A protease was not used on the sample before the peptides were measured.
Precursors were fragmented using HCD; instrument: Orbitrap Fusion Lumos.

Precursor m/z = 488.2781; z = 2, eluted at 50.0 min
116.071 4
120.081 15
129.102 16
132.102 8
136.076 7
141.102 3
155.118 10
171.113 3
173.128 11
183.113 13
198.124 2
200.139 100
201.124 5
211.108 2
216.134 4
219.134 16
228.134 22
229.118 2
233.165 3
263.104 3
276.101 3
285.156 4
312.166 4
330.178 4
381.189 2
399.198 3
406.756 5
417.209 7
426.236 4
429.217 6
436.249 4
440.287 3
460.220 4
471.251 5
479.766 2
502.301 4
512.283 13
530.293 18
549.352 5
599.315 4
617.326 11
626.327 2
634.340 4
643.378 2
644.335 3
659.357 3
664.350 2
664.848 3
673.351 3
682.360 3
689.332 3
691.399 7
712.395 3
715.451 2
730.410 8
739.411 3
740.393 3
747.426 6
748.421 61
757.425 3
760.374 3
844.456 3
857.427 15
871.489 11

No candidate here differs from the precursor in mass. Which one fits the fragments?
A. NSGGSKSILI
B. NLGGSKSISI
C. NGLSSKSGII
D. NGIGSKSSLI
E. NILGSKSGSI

Candidate B. The b and y ions that match come to 2 for A, 9 for B, 4 for C, 6 for D and 6 for E.

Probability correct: 99%
Peaks accounted for: [(132.102, "y(1)"), (171.113, "internal LG"), (198.124, "internal SK-H2O"), (200.139, "a(2)"), (201.124, "y(2)-H2O"), (211.108, "b(2)-NH3"), (216.134, "internal SK"), (219.134, "y(2)"), (228.134, "b(2)"), (285.156, "b(3)"), (330.178, "internal GGSK"), (479.766, "precursor-NH3++"), (626.327, "b(7)-H2O"), (644.335, "b(7)"), (691.399, "y(7)"), (730.410, "y(8)-H2O"), (739.411, "b(8)-H2O"), (740.393, "b(8)-NH3"), (748.421, "y(8)"), (757.425, "b(8)"), (844.456, "b(9)")]